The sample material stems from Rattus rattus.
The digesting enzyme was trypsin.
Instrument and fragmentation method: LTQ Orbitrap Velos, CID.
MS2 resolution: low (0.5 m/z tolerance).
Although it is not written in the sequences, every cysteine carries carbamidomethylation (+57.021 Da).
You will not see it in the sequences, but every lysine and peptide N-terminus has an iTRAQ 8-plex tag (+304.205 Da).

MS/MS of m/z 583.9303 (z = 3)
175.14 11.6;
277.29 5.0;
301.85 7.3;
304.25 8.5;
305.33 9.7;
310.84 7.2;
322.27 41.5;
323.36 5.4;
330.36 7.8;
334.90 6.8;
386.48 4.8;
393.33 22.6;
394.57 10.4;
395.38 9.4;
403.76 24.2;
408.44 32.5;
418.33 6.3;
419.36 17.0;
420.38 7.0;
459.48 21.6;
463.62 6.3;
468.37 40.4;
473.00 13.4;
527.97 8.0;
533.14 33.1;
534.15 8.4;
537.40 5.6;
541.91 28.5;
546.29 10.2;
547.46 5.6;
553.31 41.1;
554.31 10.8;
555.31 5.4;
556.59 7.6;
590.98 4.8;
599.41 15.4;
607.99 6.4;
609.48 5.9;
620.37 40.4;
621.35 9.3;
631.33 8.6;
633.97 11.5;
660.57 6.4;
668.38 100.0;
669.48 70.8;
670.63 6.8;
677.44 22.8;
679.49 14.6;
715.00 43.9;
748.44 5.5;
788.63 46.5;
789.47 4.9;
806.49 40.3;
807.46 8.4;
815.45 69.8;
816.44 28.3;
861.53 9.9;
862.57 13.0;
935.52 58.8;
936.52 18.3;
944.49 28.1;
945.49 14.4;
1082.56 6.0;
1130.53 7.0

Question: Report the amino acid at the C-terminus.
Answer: Arginine, written R.

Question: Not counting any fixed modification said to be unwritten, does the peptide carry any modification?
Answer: No, there is none to report.

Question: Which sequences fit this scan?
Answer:
- NNSGEEFDCAFR, 99%

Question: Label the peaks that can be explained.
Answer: y(5) at 668.38, y(6) at 815.45, b(6) at 935.52, b(11)++ at 788.63, b(10)++ at 715.00, y(2) at 322.27, y(4) at 553.31, b(6)++ at 468.37, b(3) at 620.37, b(5) at 806.49, y(6)++ at 408.44, b(7)++ at 541.91, y(6) M+1 at 816.44, y(7) at 944.49, b(5)++ at 403.76, b(4) at 677.44, y(3) at 393.33, b(6)-H2O++ at 459.48, b(6) M+1 at 936.52, b(1) at 419.36, b(8)++ at 599.41, b(9)++ at 679.49, y(7) M+1 at 945.49, y(7)++ at 473.00, y(1) at 175.14, y(4) M+1 at 554.31, y(2)-NH3 at 305.33, b(3) M+1 at 621.35, y(2)-H2O at 304.25, b(5) M+1 at 807.46, y(9) at 1130.53, y(5)++ at 334.90, b(7) at 1082.56, y(10)++ at 609.48, y(8)++ at 537.40, y(4)++ at 277.29

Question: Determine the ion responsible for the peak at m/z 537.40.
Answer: The signal at m/z 537.40 corresponds to y(8)++, namely the last 8 residues (EEFDCAFR), charge 2+.

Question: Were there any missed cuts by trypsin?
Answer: No, none.

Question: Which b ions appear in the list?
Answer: b1, b3, b4, b5, b6, b7, b8, b9, b10 and b11.

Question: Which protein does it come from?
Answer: tRNA (cytosine(34)-C(5))-methyltransferase (Nsun2, D4A3S8, Rattus norvegicus), residues 615 to 626.